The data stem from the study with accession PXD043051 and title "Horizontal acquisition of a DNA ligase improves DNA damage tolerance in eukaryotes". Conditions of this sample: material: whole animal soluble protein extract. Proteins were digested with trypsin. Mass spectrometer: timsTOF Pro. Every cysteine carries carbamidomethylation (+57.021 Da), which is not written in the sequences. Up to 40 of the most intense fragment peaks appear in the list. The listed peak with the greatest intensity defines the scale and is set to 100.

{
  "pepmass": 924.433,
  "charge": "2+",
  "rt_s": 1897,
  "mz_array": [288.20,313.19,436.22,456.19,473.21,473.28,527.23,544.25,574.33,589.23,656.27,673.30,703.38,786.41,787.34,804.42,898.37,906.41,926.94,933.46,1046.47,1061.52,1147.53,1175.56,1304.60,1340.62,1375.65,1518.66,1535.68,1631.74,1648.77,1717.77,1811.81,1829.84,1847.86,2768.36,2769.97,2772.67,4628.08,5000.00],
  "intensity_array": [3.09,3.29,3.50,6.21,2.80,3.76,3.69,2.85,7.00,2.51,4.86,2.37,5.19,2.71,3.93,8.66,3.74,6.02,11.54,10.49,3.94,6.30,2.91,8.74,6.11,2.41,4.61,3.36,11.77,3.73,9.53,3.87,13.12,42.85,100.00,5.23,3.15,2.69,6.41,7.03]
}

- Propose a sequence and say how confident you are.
  QALCAENQETETNALR [very high, 99%]

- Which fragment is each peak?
  288.20: y2; 313.19: b3; 456.19: b4-17; 473.21: b4; 473.28: y4; 527.23: b5-17; 544.25: b5; 574.33: y5; 656.27: b6-17; 673.30: b6; 703.38: y6; 786.41: y7-18; 787.34: b7; 804.42: y7; 898.37: b8-17; 933.46: y8; 1061.52: y9; 1175.56: y10; 1304.60: y11; 1375.65: y12; 1518.66: y13-17; 1535.68: y13; 1631.74: y14-17; 1648.77: y14; 1847.86: p

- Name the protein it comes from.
  MMS19 nucleotide excision repair protein (XAT740_LOCUS9602, A0A814BSI9, Adineta ricciae), residues 298 to 313; it is shared, with other genes numbering 1.

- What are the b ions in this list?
  b3, b4, b5, b6 and b7.

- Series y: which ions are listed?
  y2, y4, y5, y6, y7, y8, y9, y10, y11, y12, y13 and y14.